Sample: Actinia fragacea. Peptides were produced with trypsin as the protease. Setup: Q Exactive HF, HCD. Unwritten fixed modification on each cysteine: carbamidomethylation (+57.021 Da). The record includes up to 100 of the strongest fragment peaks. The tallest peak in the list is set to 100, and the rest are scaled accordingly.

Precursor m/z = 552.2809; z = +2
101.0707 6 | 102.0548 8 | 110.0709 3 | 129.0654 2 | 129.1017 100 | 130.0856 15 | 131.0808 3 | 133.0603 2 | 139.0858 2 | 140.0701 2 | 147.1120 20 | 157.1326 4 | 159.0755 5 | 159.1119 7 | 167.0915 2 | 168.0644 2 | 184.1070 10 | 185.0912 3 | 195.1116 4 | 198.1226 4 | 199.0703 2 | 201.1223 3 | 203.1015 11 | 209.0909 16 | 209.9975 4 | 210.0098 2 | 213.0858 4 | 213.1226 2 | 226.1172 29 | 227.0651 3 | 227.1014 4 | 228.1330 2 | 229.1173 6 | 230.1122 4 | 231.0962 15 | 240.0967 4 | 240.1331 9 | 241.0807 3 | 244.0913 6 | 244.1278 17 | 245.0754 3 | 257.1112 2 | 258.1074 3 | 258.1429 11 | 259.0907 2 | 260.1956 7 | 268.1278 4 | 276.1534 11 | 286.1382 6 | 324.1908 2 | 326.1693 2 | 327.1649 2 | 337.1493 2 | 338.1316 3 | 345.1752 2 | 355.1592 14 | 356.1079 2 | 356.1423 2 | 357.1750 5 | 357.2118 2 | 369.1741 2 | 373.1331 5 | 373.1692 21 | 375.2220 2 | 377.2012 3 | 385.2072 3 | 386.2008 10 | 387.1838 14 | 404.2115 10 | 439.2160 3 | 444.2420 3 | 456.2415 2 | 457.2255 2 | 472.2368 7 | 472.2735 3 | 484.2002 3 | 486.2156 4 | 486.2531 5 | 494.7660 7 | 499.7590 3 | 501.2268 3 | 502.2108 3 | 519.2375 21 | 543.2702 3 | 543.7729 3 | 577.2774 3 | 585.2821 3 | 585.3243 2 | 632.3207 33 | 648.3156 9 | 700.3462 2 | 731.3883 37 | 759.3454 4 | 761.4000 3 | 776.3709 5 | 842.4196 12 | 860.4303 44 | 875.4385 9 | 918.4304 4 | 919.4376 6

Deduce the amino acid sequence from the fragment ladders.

The 2+ precursor at m/z 552.2809 corresponds to a neutral mass of 1102.547 Da.

y ions: C-terminus first, starting mass water plus a proton (19.018):
y1 147.1120: +128.0942 = K
y2 276.1534: +129.0414 = E
y3 404.2115: +128.0581 = Q
y4 519.2375: +115.0260 = D
y5 632.3207: +113.0832 = L/I
y6 731.3883: +99.0676 = V
y7 860.4303: +129.0420 = E
Final y -> MH+: 243.12 = a gap consistent with D + K, or R + S

b series read N-terminus first; origin at a proton (1.007):
b2 244.1278: +243.1205 = a gap consistent with D + K, or G + W, or R + S
b3 373.1692: +129.0414 = E
b4 472.2368: +99.0676 = V
b5 585.3243: +113.0875 = L/I
b6 700.3462: +115.0219 = D
Interval from the last b ion to the full peptide (MH+ less H2O): 385.20 = a stretch of undetermined residues

Combined: {243.1205}EVLDQEK. These steps give only the mass of each gap. I and L are not distinguished.

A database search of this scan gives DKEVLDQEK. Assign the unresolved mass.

DK accounts for the 243.1205 gap (calc. 243.122).
The peptide's calculated mass is 1102.551 Da.

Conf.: firm, 99%
Peak annotations: Imm-Q (101.07), Imm-E (102.05), y1-18 (129.10), y1-17 (130.09), y1 (147.11), int(EV-28) (201.12), b2-18 (226.12), b2-17 (227.10), int(EV) (229.12), int(QE-28) (230.11), int(QE-18) (240.10), int(DQ) (244.09), b2 (244.13), int(QE) (258.11), y2-18 (258.14), y2 (276.15), a3 (345.18), b3-18 (355.16), b3-17 (356.14), int(LDQ) (357.18), int(KEV) (357.21), int(DQE) (373.13), b3 (373.17), y3-18 (386.20), y3-17 (387.18), y3 (404.21), a4 (444.24), int(VLDQ) (456.24), int(EVLD) (457.23), b4 (472.24), int(LDQE) (486.22), y8-17^2+ (486.25), y8^2+ (494.77), y4-18 (501.23), y4-17 (502.21), y4 (519.24), precursor-18^2+ (543.27), precursor-18^2+ isotope (543.77), b5 (585.32), y5 (632.32), b6 (700.35), y6 (731.39), y7-18 (842.42), y7 (860.43)